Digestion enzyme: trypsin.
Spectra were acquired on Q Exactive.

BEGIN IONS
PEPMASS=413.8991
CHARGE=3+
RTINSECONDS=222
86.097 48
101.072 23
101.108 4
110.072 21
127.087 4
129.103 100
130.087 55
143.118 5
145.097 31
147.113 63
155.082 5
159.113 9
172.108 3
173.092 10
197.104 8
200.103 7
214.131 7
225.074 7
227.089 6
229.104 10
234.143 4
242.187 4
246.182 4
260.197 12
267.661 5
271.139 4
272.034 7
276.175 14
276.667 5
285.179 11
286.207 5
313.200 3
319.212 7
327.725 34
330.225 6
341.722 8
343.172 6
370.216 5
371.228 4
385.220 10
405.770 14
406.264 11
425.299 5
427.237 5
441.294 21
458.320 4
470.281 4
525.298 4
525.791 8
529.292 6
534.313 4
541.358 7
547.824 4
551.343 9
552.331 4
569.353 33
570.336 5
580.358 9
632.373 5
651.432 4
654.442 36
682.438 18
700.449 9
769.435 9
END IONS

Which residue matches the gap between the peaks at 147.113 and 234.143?
Gap: 87.030 | Match: serine (S) | Residue mass: 87.032

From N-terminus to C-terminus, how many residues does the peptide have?
11 residues in total.

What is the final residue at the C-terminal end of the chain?
Lysine, i.e. K.

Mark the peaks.
L/I immonium at 86.097; Q immonium at 101.072; K immonium at 101.108; H immonium at 110.072; y1-H2O at 129.103; y1-NH3 at 130.087; a2 at 145.097; y1 at 147.113; b2-H2O at 155.082; b2 at 173.092; y2 at 234.143; internal AQA at 271.139; y6++ at 385.220; y9-H2O++ at 525.298; y9-NH3++ at 525.791; y5 at 632.373; y6 at 769.435

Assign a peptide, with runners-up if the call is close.
TAQAVHERLSK (confidence 99%)